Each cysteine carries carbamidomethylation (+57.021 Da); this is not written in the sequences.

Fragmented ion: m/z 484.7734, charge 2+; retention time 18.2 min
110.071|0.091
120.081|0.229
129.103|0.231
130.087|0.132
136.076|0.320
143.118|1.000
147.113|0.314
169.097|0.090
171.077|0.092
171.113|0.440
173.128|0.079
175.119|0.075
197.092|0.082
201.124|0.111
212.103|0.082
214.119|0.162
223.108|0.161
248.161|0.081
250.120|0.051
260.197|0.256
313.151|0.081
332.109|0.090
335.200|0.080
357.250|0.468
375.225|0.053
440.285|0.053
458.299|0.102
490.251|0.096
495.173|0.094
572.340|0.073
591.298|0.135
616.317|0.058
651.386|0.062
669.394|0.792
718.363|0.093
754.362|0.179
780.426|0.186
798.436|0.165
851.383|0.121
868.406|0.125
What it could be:
#1 GLEPNTPLK (prob. 99%)
Modifications: none
Theoretical neutral mass: 967.5338 Da
Bonds covered: 7 of 8
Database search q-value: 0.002
Species: Saccharomyces cerevisiae
Peaks accounted for:
y1+ 147.113
y2+ 260.197
y3+ 357.250
y4+ 458.299
y5+ 572.340
y6+ 669.394
y6++ 335.200
y7+ 798.436
b2+ 171.113
y1-H2O+ 129.103
y1-NH3+ 130.087
y4-H2O+ 440.285
y6-H2O+ 651.386
y7-H2O+ 780.426
a2+ 143.118
internal PN 212.103
internal PNT 313.151

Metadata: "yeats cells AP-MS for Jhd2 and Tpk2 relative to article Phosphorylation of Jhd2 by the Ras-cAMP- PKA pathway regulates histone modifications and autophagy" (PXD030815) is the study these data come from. Species of origin: Saccharomyces cerevisiae. The sample: material: affinity-purified protein complexes from cell lysate; medium: YPD rich medium; time: grown to OD600 1.0; extract: anti-FLAG or IgG bead affinity purification, on-bead trypsin digest. Digestion protease: trypsin. Setup: Q Exactive HF, HCD.